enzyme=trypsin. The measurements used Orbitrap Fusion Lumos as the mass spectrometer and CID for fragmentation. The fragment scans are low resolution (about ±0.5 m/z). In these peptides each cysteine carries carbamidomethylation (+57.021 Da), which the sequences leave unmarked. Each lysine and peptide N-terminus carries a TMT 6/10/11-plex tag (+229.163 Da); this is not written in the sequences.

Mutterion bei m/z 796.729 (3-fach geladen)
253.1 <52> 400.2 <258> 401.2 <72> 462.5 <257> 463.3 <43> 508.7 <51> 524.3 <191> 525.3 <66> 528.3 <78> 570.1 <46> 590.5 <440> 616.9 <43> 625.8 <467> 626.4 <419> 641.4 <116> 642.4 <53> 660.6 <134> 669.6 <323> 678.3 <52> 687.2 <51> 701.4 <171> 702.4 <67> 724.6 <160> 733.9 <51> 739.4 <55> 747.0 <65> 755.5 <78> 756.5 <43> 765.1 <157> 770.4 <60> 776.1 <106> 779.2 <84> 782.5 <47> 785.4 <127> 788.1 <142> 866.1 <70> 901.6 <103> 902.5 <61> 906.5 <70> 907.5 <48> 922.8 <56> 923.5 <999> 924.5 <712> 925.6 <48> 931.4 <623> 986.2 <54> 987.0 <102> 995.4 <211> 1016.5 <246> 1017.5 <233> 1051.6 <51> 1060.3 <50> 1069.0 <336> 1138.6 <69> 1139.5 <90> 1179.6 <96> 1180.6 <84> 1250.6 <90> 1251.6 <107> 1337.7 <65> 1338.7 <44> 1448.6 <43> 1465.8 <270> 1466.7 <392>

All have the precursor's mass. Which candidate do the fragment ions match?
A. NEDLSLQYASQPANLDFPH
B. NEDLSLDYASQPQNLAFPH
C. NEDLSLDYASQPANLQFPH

Option C.

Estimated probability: 99%
Peaks accounted for: y2 253.1; y3 400.2; y3 isotope 401.2; y8²⁺ 462.5; y4 528.3; b8²⁺ 590.5; b9-H2O²⁺ 616.9; b9²⁺ 625.8; y5 641.4; y5 isotope 642.4; b10-H2O²⁺ 660.6; b10²⁺ 669.6; b4 701.4; b4 isotope 702.4; b11-H2O²⁺ 724.6; y6 755.5; y6 isotope 756.5; b5-H2O 770.4; b6 901.6; b6 isotope 902.5; y8-NH3 906.5; y8-NH3 isotope 907.5; y8 923.5; y8 isotope 924.5; b15²⁺ 931.4; b16-H2O²⁺ 986.2; b16²⁺ 995.4; b7 1016.5; y9 1051.6; y10 1138.6; b8 1179.6; b8 isotope 1180.6; b9 1250.6; b10 1337.7; b10 isotope 1338.7; b11 1465.8